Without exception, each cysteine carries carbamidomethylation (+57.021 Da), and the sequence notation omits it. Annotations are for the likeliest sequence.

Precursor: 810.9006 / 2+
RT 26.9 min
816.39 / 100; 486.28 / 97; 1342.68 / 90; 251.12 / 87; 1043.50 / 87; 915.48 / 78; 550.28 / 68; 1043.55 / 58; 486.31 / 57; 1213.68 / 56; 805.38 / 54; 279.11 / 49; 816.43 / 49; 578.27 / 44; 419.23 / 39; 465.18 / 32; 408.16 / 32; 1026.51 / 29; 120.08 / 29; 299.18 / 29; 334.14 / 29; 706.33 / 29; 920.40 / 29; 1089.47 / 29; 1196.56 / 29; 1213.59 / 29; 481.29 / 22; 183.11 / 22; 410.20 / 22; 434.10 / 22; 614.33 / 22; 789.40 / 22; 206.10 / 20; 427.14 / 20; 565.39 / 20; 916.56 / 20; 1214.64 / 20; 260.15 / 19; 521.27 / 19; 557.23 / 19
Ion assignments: 120.08 [Imm-F]; 251.12 [a2]; 279.11 [b2]; 334.14 [internal-FEG]; 408.16 [b3]; 465.18 [b4]; 486.28 [y4]; 578.27 [b5]; 614.33 [y5]; 706.33 [b6]; 805.38 [b7]; 816.39 [y7]; 915.48 [y8]; 920.40 [b8]; 1026.51 [y9-NH3]; 1043.55 [y9]; 1213.68 [y11]; 1342.68 [y12]
Likeliest peptide: MFEGLQVDSQPEIK (confidence 99%)
Formula: C71H113N17O24S | Theoretical neutral mass: 1619.7865 Da | Intensity explained: 58% | Bonds covered: 9 of 13 | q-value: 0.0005 | Measured neutral mass: 1619.787 Da | Residues the ladder does not order: M1-F2, P11-K14

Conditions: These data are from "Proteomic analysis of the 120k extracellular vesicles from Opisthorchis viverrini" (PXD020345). Sample: Opisthorchis viverrini. Experimental condition: material: 120k extracellular vesicles from adult worm excretory/secretory products; medium: RPMI 1640 with 1% glucose; extract: intravesicular cargo proteins (sonication release); fraction: gel slice 3. For digestion, trypsin was used. Measurements were performed with TripleTOF 6600 as the instrument.